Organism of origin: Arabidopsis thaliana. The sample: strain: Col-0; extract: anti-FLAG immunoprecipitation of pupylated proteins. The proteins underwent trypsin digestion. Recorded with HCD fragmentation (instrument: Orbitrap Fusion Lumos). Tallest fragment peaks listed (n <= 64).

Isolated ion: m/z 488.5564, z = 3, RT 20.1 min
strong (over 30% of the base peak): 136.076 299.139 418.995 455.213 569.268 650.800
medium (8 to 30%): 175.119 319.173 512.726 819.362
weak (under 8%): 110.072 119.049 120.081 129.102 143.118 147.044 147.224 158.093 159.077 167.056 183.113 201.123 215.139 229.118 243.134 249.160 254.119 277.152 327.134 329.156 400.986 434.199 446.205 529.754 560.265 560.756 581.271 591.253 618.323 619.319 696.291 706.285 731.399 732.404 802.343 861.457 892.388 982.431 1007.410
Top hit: YYLDGRDFDGSR
Posterior probability: 99%
PTMs: none
Elemental formula: C64H90N18O22
Share of listed intensity explained: 77%
Cleavages seen: 9 of 11
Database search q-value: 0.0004
Precursor neutral mass: 1462.647 Da
Order taken from the database: G5-R6, G10-S11
What each peak is:
120.081 → F immonium
136.076 → Y immonium
158.093 → y1-17
175.119 → y1
201.123 → internal LD-28
229.118 → internal LD
299.139 → a2
319.173 → y3
327.134 → b2
329.156 → internal DGR
434.199 → y4
446.205 → y8-18^2
455.213 → y8^2
512.726 → y9^2
560.265 → y10-18^2
560.756 → y10-17^2
569.268 → y10^2
581.271 → y5
650.800 → y11^2
696.291 → y6
892.388 → y8-17
1007.410 → y9-17